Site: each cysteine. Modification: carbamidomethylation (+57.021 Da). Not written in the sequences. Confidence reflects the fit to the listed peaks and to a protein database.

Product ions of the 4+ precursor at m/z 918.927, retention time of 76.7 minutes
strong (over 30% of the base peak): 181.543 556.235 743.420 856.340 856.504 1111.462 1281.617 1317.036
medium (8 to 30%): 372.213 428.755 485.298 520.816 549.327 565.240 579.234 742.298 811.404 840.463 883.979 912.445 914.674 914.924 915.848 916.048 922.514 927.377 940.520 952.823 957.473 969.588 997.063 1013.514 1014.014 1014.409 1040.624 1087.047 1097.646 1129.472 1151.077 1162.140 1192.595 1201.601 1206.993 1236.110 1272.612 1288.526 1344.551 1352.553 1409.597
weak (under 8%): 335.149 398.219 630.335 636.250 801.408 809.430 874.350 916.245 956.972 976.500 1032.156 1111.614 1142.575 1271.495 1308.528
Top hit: RPYGVGLLIAGYDDMGPHIFQTCPSANYFD[-18.0106]CR
Reliability: fairly confident
Modified residues: dehydration on D30
Formula: C164H238N44O47S3
Monoisotopic mass: 3671.6748 Da
Intensity explained: 73%
Backbone bonds with an ion: 20 of 31
Measured neutral mass: 3671.679 Da
Order not shown by the fragments: R1-G6, D13-M15, G16-H18, F29-D30, C31-R32
What each peak is: 1111.462 y9; 856.504 b8; 556.235 y9^2+; 1317.036 y22^2+; 1281.617 b23^2+; 856.340 y6; 743.420 b7; 485.298 b9^2+; 1352.553 y23^2+; 969.588 b9; 428.755 b8^2+; 520.816 b10^2+; 579.234 y4; 927.377 y7; 742.298 y5; 1192.595 b22-H2O^2+; 914.924 p-NH3^4+ M+1; 1151.077 b21^2+; 1097.646 b11; 1014.409 y8; 1201.601 b22^2+; 1206.993 y20^2+; 1272.612 b23-H2O^2+; 549.327 b11^2+; 1014.014 b19^2+ M+1; 914.674 p-NH3^4+; 1040.624 b10; 1087.047 b20^2+; 957.473 b18^2+ M+1; 372.213 b7^2+; 1288.526 y21^2+; 811.404 b15^2+; 1013.514 b19^2+; 630.335 b6; 1308.528 y22-NH3^2+; 636.250 y10^2+; 1032.156 b28^3+; 801.408 b22^3+; 956.972 b18^2+; 335.149 y2; 1142.575 b21-NH3^2+; 1271.495 y10; 398.219 HIF internal

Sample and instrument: Sample: Homo sapiens. Recorded for this sample: strain: HCT116; material: cells; genotype: RPN11 biotin-TEV tagged knock-in; treatment: in situ SDA UV crosslinking. Digestion enzyme: trypsin. Instrument of acquisition: Orbitrap Eclipse.